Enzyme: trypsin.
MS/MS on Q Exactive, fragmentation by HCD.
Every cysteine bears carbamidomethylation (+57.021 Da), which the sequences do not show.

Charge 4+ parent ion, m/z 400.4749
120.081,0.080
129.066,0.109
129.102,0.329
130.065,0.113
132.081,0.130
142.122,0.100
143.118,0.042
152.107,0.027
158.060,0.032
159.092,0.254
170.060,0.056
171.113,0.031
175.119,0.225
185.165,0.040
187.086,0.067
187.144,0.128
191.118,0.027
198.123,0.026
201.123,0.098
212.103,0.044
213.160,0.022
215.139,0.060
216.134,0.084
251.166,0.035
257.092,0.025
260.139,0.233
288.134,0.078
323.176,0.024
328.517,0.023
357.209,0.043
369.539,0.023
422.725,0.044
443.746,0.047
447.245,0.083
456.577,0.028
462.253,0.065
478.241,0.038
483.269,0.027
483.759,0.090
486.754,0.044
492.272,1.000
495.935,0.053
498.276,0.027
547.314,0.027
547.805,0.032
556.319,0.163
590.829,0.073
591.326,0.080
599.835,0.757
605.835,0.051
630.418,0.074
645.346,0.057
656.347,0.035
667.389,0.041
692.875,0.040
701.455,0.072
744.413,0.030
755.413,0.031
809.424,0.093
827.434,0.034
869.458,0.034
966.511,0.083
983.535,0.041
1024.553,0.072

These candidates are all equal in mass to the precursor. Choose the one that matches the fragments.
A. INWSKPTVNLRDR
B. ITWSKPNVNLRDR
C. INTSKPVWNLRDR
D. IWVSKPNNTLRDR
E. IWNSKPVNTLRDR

B; ITWSKPNVNLRDR. b and y ions matched to peaks: 3 for A, 12 for B, 2 for C, 2 for D and 2 for E.

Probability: 99%
Fragment matches: y8²⁺ (492.27) | y10²⁺ (599.84) | immonium W (159.09) | internal-TW-CO (260.14) | y1 (175.12) | y9²⁺ (556.32) | a2 (187.14) | b7-H2O (809.42) | y8-NH3²⁺ (483.76) | internal-SK (216.13) | y8-NH3 (966.51) | y10-NH3²⁺ (591.33) | internal-TW (288.13) | y10-H2O²⁺ (590.83) | y11³⁺ (462.25) | b2 (215.14) | y12³⁺ (495.94) | y7²⁺ (443.75) | internal-PN (212.10) | y8 (983.54) | y11²⁺ (692.88) | y5-NH3 (656.35) | y7-NH3 (869.46) | b7 (827.43) | y9-NH3²⁺ (547.81) | y6-NH3 (755.41) | y8-H2O²⁺ (483.27) | y9-H2O²⁺ (547.31) | internal-SK-H2O (198.12) | y8³⁺ (328.52)